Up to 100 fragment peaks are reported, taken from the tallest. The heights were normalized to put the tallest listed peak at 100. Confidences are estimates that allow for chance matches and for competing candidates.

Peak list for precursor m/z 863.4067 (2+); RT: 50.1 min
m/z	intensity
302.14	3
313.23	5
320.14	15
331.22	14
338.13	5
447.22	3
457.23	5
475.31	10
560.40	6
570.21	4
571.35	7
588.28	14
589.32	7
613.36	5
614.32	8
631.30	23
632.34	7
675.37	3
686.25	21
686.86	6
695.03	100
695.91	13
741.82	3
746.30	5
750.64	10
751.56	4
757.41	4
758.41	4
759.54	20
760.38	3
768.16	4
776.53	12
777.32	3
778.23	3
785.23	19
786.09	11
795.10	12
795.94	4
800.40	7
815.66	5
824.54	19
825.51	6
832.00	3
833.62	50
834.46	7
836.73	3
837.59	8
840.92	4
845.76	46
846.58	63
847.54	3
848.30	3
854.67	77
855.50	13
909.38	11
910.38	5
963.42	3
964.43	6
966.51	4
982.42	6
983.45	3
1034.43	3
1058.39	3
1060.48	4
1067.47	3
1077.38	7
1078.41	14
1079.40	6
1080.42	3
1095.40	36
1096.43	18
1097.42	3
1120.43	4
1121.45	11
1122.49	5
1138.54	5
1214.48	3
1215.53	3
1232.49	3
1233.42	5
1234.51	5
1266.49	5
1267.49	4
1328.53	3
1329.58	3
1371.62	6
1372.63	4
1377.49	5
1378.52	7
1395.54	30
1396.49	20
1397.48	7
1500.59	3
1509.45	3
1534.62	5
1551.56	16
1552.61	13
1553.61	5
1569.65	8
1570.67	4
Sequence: HAEHISAYGEGNERR (prob. 99%)
Modifications: none
Calculated mass: 1724.7979 Da
Backbone bonds with an ion: 13 of 14
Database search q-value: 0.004
Neutral mass: 1724.799 Da
Matched peaks:
* 695.03 = y12^2
* 854.67 = prec-H2O^2
* 1095.40 = b10
* 1395.54 = b13
* 631.30 = y5
* 759.54 = y13^2
* 1396.49 = b13 isotope
* 1096.43 = b10 isotope
* 1551.56 = b14
* 320.14 = b3-H2O
* 588.28 = b5
* 1078.41 = b10-NH3
* 331.22 = y2
* 1552.61 = b14 isotope
* 795.10 = y14^2
* 776.53 = b14^2
* 1121.45 = y10-NH3
* 909.38 = b8
* 475.31 = b4
* 614.32 = y5-NH3
* 1378.52 = b13-NH3
* 800.40 = y7-NH3
* 632.34 = y5 isotope
* 589.32 = b5 isotope
* 1077.38 = b10-H2O
* 1371.62 = y12-NH3
* 1079.40 = b10-NH3 isotope
* 457.23 = b4-H2O
* 1122.49 = y10-NH3 isotope
* 1534.62 = b14-NH3
* 1266.49 = b12
* 1377.49 = b13-H2O
* 1234.51 = y11-NH3
* 1138.54 = y10
* 746.30 = b7
* 910.38 = b8 isotope
* 313.23 = y2-H2O
* 613.36 = y5-H2O
* 338.13 = b3
* 1120.43 = y10-H2O
* 1267.49 = b12 isotope
* 966.51 = b9
* 1372.63 = y12-NH3 isotope
* 570.21 = b5-H2O
* 760.38 = y6
* 963.42 = y8-NH3
* 447.22 = a4
* 675.37 = b6
* 1067.47 = a10
* 1034.43 = y9-NH3

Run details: Sample source (organism): Lathyrus oleraceus. Conditions of this sample: strain: k-8274 (cv. Vendevil, highly responsive); material: root; treatment: Rhizobium leguminosarum bv. viciae RCAM 1026 + arbuscular mycorrhizal fungi; time: 4 weeks growth; medium: non-sterile soil. Digest: trypsin. Fragmentation by CID; spectra measured on LTQ Orbitrap. Fragment masses are of low resolution, good to about 0.5 m/z.